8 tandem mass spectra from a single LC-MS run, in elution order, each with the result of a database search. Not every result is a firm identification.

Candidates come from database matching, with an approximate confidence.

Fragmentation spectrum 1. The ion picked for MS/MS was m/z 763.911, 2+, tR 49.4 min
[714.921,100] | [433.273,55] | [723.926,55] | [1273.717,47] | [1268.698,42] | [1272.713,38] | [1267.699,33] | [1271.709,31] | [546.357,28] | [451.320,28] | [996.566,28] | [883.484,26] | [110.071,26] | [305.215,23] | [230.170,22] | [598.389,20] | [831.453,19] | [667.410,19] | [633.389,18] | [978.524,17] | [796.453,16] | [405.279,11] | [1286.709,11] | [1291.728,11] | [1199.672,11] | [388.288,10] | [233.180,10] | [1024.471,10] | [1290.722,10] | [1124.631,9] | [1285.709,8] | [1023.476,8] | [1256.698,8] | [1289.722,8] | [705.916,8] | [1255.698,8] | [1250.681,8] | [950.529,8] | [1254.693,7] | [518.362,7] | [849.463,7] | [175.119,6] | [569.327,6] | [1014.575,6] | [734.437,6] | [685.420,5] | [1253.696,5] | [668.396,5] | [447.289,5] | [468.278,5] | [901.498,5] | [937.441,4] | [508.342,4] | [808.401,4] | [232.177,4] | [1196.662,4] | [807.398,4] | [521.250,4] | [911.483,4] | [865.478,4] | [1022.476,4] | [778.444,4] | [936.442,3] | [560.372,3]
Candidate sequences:
1. (tmtpro)-QLSES(ph)FK(tmtpro) (confidence 0.90)
2. (tmtpro)-QLS(ph)ESFK(tmtpro) (confidence 0.05)
These differ only in where the modification sits.
Calculated mass: 1525.8039 Da
Organism: Homo sapiens
Neutral mass: 1525.807 Da
Fragment assignments under the best match: {"305.215": "tag ion", "405.279": "a1", "433.273": "b1", "451.320": "y1", "518.362": "a2", "546.357": "b2", "598.389": "y2", "633.389": "b3", "667.410": "y3-H3PO4", "714.921": "precursor-H3PO4++", "796.453": "y4-H3PO4", "831.453": "b5-H3PO4", "883.484": "y5-H3PO4", "978.524": "b6-H3PO4", "996.566": "y6-H3PO4"}

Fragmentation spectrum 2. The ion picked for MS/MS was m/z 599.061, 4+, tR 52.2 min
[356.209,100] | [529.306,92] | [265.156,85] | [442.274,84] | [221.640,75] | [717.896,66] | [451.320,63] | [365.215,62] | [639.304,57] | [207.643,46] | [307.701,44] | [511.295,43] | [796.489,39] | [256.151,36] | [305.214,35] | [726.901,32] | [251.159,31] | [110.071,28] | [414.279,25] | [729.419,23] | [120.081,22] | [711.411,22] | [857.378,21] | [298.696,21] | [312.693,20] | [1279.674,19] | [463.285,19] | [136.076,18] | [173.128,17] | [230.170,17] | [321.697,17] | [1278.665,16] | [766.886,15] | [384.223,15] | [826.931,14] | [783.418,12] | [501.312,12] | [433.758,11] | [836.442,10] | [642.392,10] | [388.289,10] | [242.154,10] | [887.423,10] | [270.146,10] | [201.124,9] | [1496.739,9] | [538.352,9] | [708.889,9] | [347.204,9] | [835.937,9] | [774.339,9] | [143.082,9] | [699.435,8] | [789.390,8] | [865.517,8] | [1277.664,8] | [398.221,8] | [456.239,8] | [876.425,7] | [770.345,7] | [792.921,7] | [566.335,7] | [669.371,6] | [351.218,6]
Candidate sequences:
1. (tmtpro)-HSISMPAMRNS(ph)PTFK(tmtpro) with an M+1 precursor (confidence 0.98)
Calculated mass: 2391.2090 Da
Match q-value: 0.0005
Neutral mass: 2392.215 Da (M+1 peak)
Fragment assignments: {"110.071": "imm(H)", "120.081": "imm(F)", "173.128": "internal-SI-CO", "201.124": "internal-SI", "221.640": "b1++", "256.151": "b2-H2O++", "265.156": "b2++", "305.214": "tag ion", "312.693": "b3-H2O++", "321.697": "b3++", "356.209": "b4-H2O++", "365.215": "b4++", "414.279": "a1", "442.274": "b1", "451.320": "y1", "456.239": "internal-PAMR", "501.312": "a2", "511.295": "b2-H2O", "529.306": "b2", "642.392": "b3", "669.371": "y9-H3PO4++", "699.435": "y3", "711.411": "b4-H2O", "717.896": "y10-H3PO4++", "729.419": "b4", "766.886": "y10++", "783.418": "y11-H3PO4++", "796.489": "y4", "826.931": "y12-H3PO4++", "865.517": "y5-H3PO4"}

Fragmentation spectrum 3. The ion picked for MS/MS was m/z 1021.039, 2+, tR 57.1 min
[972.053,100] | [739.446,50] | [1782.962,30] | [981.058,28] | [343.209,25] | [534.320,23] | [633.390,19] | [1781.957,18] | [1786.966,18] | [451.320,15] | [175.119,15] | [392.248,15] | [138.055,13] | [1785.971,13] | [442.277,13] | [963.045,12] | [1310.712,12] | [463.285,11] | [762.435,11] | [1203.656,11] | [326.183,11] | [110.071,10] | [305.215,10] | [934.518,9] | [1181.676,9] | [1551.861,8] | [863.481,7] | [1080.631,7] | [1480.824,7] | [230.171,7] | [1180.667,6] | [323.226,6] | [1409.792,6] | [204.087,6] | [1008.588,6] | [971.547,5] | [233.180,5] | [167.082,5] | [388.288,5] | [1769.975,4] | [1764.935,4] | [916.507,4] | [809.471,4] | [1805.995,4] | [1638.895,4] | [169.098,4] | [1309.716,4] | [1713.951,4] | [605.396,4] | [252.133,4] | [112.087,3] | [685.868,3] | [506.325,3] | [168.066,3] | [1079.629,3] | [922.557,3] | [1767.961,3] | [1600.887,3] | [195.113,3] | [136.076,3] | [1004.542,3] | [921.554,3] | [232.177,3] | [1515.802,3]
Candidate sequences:
1. (tmtpro)-SAAVETASLS(ph)PSLVPAR with an M+1 precursor (confidence 0.95)
Calculated mass: 2039.0625 Da
Organism: Homo sapiens
Neutral mass: 2040.063 Da (M+1 peak)
Fragment assignments: {"112.087": "imm(R-NH3)", "175.119": "y1", "305.215": "tag ion", "326.183": "y3-NH3", "343.209": "y3", "392.248": "b1", "442.277": "y4", "463.285": "b2", "506.325": "a3", "534.320": "b3", "605.396": "a4", "633.390": "b4", "739.446": "y7", "762.435": "b5", "863.481": "b6", "916.507": "b7-H2O", "921.554": "y9-H3PO4", "922.557": "y9-H3PO4 iso1", "934.518": "b7", "971.547": "precursor-H3PO4++", "972.053": "precursor-H3PO4++ iso1", "1008.588": "y10-H3PO4", "1079.629": "y11-H3PO4", "1080.631": "y11-H3PO4 iso1", "1180.667": "y12-H3PO4", "1181.676": "y12-H3PO4 iso1", "1203.656": "b10-H3PO4", "1309.716": "y13-H3PO4", "1310.712": "y13-H3PO4 iso1"}

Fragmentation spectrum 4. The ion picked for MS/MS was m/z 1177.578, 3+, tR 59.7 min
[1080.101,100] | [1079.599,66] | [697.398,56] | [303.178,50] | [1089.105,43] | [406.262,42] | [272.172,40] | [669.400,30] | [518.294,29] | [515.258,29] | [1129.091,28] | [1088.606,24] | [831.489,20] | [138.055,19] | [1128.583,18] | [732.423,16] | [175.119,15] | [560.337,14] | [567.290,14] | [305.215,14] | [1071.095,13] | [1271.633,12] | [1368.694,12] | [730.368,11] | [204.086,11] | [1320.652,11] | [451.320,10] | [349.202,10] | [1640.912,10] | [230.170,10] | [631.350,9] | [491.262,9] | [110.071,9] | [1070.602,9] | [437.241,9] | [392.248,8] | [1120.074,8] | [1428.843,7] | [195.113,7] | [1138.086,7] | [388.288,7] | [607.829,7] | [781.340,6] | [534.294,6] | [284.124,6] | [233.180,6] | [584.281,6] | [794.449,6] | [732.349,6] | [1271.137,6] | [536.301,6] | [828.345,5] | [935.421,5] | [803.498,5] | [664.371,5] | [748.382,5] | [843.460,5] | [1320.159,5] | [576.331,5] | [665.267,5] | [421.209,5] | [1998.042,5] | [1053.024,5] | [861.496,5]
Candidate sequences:
1. (tmtpro)-TPGHPPPPEIPSELGAC(cam)DFEK(tmtpro)PES(ph)PR with an M+1 precursor (confidence 0.90)
Calculated mass: 3528.7246 Da
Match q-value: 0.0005
Organism: Homo sapiens
Neutral mass: 3529.712 Da (M+1 peak)
Fragment assignments: {"110.071": "imm(H)", "175.119": "y1", "272.172": "y2", "305.215": "tag ion", "349.202": "b4++", "406.262": "b1", "421.209": "internal-PPPE", "437.241": "internal-PPEI", "534.294": "internal-PPPEI", "560.337": "b3", "567.290": "y5-H3PO4", "607.829": "b9++", "631.350": "internal-PPPPEI", "664.371": "b10++", "665.267": "y5", "669.400": "a4", "697.398": "b4", "794.449": "b5", "1053.024": "y16-H3PO4++", "1271.137": "y20-H3PO4++", "1271.633": "y20-H3PO4++ iso1"}

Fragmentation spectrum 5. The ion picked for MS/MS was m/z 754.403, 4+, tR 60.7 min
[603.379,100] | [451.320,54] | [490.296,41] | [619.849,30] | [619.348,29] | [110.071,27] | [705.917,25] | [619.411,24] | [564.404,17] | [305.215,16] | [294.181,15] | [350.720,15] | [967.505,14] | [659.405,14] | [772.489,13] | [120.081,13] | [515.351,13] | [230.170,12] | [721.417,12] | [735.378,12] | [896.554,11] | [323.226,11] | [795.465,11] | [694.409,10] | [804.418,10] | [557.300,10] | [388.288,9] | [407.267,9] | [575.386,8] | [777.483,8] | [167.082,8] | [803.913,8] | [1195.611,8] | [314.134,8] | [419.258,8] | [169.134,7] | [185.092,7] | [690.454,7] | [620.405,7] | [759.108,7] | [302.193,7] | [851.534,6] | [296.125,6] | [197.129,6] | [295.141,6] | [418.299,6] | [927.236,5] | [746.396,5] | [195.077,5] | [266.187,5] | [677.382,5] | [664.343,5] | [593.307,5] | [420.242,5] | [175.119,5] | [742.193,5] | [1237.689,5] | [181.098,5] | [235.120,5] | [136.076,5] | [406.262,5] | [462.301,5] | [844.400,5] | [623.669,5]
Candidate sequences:
1. (tmtpro)-NALPPVLT(ph)TVN(deam)GQSPPEHSAPAK(tmtpro) (confidence 0.50)
2. (tmtpro)-NALPPVLTTVNGQS(ph)PPEHSAPAK(tmtpro) with an M+1 precursor (confidence 0.30)
3. something unlisted (confidence 0.20)
Organism: Homo sapiens
Neutral mass: 3013.583 Da
Fragment assignments under the best match: {"110.071": "imm(H)", "167.082": "internal-SP-H2O", "169.134": "internal-PV-CO", "185.092": "internal-SP", "197.129": "internal-PV", "294.181": "internal-PPV", "305.215": "tag ion", "407.267": "internal-LPPV", "419.258": "b1", "451.320": "y1", "462.301": "a2", "490.296": "b2", "575.386": "a3", "603.379": "b3", "619.348": "y9++", "619.411": "y3", "619.849": "y9++ iso1", "690.454": "y4", "746.396": "y12-H2O++", "777.483": "y5", "803.913": "y13-H2O++", "804.418": "y13-H2O++ iso1", "896.554": "b6", "1237.689": "y9"}

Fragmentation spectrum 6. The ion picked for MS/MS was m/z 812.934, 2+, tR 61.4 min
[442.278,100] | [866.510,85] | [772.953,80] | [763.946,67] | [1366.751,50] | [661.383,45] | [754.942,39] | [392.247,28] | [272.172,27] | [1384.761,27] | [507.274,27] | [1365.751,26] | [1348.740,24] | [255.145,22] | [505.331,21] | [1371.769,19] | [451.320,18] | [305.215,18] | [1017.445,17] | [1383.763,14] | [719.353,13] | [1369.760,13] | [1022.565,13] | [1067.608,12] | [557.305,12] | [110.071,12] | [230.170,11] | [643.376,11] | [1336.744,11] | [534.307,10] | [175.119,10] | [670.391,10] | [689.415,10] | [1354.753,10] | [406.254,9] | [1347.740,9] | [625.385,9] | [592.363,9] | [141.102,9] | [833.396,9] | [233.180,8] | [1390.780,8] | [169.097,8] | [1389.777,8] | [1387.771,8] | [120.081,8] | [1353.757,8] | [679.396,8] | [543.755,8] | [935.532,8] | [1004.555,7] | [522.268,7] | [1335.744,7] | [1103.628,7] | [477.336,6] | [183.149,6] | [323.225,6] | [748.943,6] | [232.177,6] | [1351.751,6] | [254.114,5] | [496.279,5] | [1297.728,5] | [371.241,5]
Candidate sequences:
1. (tmtpro)-SISS(ph)PVLDAVPR (confidence 0.99)
Calculated mass: 1623.8558 Da
Organism: Homo sapiens
Neutral mass: 1623.853 Da
Cleavage: one end was not made by the enzyme
Fragment assignments: {"175.119": "y1", "255.145": "y2-NH3", "272.172": "y2", "305.215": "tag ion", "371.241": "y3", "392.247": "b1", "442.278": "y4", "477.336": "a2", "496.279": "internal-PVLDA", "505.331": "b2", "557.305": "y5", "592.363": "b3", "661.383": "b4-H3PO4", "670.391": "y6", "763.946": "precursor-H3PO4++", "866.510": "y8", "935.532": "y9-H3PO4", "1022.565": "y10-H3PO4"}

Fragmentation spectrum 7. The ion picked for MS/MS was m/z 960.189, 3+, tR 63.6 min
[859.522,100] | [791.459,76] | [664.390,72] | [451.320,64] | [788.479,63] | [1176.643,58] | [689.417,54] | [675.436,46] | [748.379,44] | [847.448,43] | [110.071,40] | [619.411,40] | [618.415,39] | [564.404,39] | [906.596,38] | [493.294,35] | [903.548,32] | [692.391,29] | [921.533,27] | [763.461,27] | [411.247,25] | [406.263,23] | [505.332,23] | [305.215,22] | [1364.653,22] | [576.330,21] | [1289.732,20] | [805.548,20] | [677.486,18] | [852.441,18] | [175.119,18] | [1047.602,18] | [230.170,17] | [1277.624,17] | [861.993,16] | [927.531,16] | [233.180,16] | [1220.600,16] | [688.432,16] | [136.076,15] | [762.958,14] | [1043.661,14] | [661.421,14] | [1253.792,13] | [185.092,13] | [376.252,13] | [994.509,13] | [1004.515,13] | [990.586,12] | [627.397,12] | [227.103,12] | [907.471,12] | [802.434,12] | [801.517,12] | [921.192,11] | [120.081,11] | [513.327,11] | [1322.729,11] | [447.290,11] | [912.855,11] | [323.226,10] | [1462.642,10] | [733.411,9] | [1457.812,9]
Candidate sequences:
1. (tmtpro)-TSPVVAPTS(ph)EPSSPLHTQLLK(tmtpro) with an M+1 precursor (confidence 0.80)
2. (tmtpro)-TSPVVAPTSEPSS(ph)PLHTQLLK(tmtpro) with an M+1 precursor (confidence 0.10)
3. (tmtpro)-TSPVVAPT(ph)SEPSSPLHTQLLK(tmtpro) with an M+1 precursor (confidence 0.05)
These differ only in where the modification sits.
Organism: Homo sapiens
Neutral mass: 2877.545 Da (M+1 peak)
Fragment assignments under the best match: {"110.071": "imm(H)", "305.215": "tag ion", "406.263": "b1", "451.320": "y1", "493.294": "b2", "513.327": "y6-H2O++", "564.404": "y2", "627.397": "y8++", "661.421": "a4", "677.486": "y3", "689.417": "b4", "762.958": "y11++", "763.461": "y11++ iso1", "788.479": "b5", "805.548": "y4", "859.522": "b6", "861.993": "y13-H3PO4++", "906.596": "y5", "1043.661": "y6", "1253.792": "y8"}

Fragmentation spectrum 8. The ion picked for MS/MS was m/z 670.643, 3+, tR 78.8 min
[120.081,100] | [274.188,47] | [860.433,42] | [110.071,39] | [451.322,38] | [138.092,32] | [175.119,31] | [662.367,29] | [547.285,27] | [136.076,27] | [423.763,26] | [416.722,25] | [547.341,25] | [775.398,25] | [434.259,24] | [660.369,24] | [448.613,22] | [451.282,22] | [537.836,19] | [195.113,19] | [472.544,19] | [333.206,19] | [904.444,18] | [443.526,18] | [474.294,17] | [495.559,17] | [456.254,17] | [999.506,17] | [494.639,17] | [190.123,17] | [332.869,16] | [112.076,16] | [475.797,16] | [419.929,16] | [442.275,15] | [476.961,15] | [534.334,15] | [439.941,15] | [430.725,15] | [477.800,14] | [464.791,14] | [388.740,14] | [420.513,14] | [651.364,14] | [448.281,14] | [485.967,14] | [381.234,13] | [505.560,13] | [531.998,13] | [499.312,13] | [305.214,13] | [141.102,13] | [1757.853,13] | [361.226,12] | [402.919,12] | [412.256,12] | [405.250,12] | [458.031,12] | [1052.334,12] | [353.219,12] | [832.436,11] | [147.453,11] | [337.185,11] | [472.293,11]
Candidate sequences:
1. (tmtpro)-ELDS(ph)EFEDLASDVR with an M+1 precursor (confidence 0.99)
Calculated mass: 2007.8999 Da
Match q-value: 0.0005
Organism: Homo sapiens
Neutral mass: 2008.907 Da (M+1 peak)
Fragment assignments: {"120.081": "imm(F)", "175.119": "y1", "195.113": "y3++", "274.188": "y2", "305.214": "tag ion", "434.259": "b1", "547.285": "y5", "547.341": "b2", "660.369": "y6", "662.367": "b3", "775.398": "y7", "860.433": "b5-H3PO4", "904.444": "y8"}

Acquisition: The sample is from Homo sapiens. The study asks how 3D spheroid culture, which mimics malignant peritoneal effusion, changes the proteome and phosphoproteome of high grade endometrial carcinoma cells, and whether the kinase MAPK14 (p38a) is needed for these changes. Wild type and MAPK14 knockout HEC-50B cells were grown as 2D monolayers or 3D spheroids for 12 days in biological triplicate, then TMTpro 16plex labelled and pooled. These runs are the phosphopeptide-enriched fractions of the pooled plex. Conditions of this sample: strain: HEC-50B; material: cells; time: 12 days culture; extract: phosphopeptides (Fe-NTA enrichment); mixed conditions: wild type and MAPK14 knockout, 2D monolayer and 3D spheroid; fraction: 3. Cleavage enzyme: trypsin. Mass spectrometer: Orbitrap Exploris 480. Fragmentation method: HCD.